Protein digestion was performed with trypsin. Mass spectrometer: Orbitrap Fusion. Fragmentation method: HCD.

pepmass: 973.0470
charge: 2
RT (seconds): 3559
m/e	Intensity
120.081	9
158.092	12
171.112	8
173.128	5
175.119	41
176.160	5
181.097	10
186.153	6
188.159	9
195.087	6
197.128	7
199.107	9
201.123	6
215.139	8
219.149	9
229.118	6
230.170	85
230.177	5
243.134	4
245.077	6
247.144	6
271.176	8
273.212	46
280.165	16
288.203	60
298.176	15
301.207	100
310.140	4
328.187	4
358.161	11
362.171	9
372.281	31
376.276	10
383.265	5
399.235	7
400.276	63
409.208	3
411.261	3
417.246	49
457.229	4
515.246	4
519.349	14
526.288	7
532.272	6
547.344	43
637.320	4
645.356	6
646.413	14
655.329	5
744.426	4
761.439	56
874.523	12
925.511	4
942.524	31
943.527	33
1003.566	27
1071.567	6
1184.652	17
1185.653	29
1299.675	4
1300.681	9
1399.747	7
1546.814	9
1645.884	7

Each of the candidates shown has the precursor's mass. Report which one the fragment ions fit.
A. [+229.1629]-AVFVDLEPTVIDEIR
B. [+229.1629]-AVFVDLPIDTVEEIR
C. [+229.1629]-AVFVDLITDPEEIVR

Option: A; peptide: [+229.1629]-AVFVDLEPTVIDEIR.

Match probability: 99%
Fragment ions: {"120.081": "imm. F", "158.092": "y1-NH3", "171.112": "internal PT-CO", "173.128": "internal TV-CO", "175.119": "y1", "181.097": "internal PT-H2O", "199.107": "internal PT", "201.123": "internal TV", "215.139": "internal LE-CO", "219.149": "internal VF-CO", "229.118": "internal DL", "230.170": "cleaved tag", "243.134": "internal LE", "245.077": "internal DE", "247.144": "internal VF", "271.176": "y2-NH3", "273.212": "a1", "280.165": "internal PTV-H2O", "288.203": "y2", "298.176": "internal PTV", "301.207": "b1", "328.187": "internal VDL", "358.161": "internal DLE", "362.171": "internal FVD", "372.281": "a2", "399.235": "y3-H2O", "400.276": "b2", "411.261": "internal PTVI", "417.246": "y3", "457.229": "internal VDLE", "515.246": "y4-NH3", "519.349": "a3", "526.288": "internal PTVID", "532.272": "y4", "547.344": "b3", "645.356": "y5", "646.413": "b4", "655.329": "internal PTVIDE", "744.426": "y6", "761.439": "b5", "874.523": "b6", "942.524": "y8", "943.527": "y8 iso1", "1003.566": "b7", "1071.567": "y9", "1184.652": "y10", "1299.675": "y11"}